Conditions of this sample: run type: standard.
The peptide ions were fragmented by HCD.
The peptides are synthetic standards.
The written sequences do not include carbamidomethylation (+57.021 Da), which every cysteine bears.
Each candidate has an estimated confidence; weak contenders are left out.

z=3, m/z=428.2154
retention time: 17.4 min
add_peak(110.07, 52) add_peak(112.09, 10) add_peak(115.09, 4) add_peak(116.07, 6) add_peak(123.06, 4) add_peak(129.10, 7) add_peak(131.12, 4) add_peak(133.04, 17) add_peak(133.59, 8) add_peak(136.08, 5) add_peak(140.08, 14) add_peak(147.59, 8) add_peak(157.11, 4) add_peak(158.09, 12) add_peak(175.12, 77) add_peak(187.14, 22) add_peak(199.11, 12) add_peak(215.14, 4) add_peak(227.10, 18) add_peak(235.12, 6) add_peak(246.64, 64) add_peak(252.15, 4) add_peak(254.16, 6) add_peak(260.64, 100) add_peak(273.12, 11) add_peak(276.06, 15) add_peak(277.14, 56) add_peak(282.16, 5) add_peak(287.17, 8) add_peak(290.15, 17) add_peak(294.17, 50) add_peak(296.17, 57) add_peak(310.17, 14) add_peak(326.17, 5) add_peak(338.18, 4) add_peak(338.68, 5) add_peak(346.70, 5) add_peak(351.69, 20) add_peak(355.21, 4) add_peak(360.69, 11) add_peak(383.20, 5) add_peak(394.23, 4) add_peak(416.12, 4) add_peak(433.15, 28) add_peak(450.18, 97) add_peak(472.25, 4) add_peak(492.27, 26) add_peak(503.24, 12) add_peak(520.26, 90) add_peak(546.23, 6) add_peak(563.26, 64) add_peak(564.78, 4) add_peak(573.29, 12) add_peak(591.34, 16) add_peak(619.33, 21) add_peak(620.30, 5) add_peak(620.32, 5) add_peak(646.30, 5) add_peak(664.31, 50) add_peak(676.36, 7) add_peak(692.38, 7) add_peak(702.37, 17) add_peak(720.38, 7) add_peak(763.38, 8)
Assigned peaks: 260.64 -> b4²⁺, 450.18 -> y3, 520.26 -> b4, 175.12 -> y1, 563.26 -> y4, 277.14 -> b2-NH3, 110.07 -> imm(H), 664.31 -> y5, 294.17 -> b2, 433.15 -> y3-NH3, 492.27 -> a4, 187.14 -> int(TL-CO), 619.33 -> b5, 351.69 -> b6-H2O²⁺, 227.10 -> int(PE), 290.15 -> y2, 702.37 -> b6-H2O, 133.04 -> imm(C(cam)), 591.34 -> a5, 276.06 -> int(CD), 310.17 -> b5²⁺, 573.29 -> y9²⁺, 158.09 -> y1-NH3, 199.11 -> int(PE-CO), 503.24 -> b4-NH3, 360.69 -> b6²⁺, 273.12 -> y2-NH3, 112.09 -> imm(R-NH3), 763.38 -> y6, 147.59 -> b2²⁺, 720.38 -> b6, 692.38 -> a6, 254.16 -> int(RP), 546.23 -> y4-NH3, 383.20 -> int(RPE), 326.17 -> int(PEV), 646.30 -> y5-H2O, 215.14 -> int(TL), 564.78 -> y9-NH3²⁺, 157.11 -> y1-H2O
Best hit: HRPEVTLCDR
ID confidence: 99%
Other contenders: none
Formula: C52H87N19O17S
Mass error: -0.3 ppm
Matched intensity: 80%
Measured neutral mass: 1281.624 Da
Order taken from the database: P3-E4